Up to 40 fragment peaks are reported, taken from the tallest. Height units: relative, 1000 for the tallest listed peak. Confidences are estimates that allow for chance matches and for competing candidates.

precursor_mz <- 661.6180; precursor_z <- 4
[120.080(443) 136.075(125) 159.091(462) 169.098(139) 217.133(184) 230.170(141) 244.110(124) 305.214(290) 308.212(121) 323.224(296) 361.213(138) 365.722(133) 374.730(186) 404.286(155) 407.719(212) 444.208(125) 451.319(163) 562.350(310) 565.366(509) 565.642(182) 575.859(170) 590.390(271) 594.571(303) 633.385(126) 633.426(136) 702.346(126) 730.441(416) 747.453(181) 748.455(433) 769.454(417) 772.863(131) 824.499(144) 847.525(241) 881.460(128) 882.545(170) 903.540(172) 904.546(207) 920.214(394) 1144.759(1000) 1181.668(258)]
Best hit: (tmtpro)-LTAASVGVQGSGWGWLGFNK(tmtpro), fairly high, 90%
Molecular formula: C110[13C]14H189N27[15N]4O32
Calculated monoisotopic mass: 2642.4466 Da
Matched intensity: 41%
Backbone bonds with an ion: 8 of 19
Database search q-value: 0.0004
From protein: Superoxide dismutase [Mn], mitochondrial (SOD2, P04179)
Location: 135-154
Observed mass: 2642.443 Da
Residues the ladder does not order: L1-A3, A4-S5, V8-W15, G17-F18
Marked peaks: 451.319: y1, 565.366: y2, 769.454: y4, 882.545: y5, 590.390: b3, 748.455: b5, 847.525: b6, 904.546: b7, 730.441: b5-H2O, 120.080: immonium F, 159.091: immonium W, 305.214: cleaved tag

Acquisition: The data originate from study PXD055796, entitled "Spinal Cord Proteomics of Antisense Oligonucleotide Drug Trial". The sample derives from Homo sapiens. Sample conditions: run type: fraction series; material: spinal cord tissue; extract: high-pH reversed-phase peptide fraction; fraction: 58. Proteolysis was carried out with trypsin. Run on Orbitrap Astral, fragmented with HCD.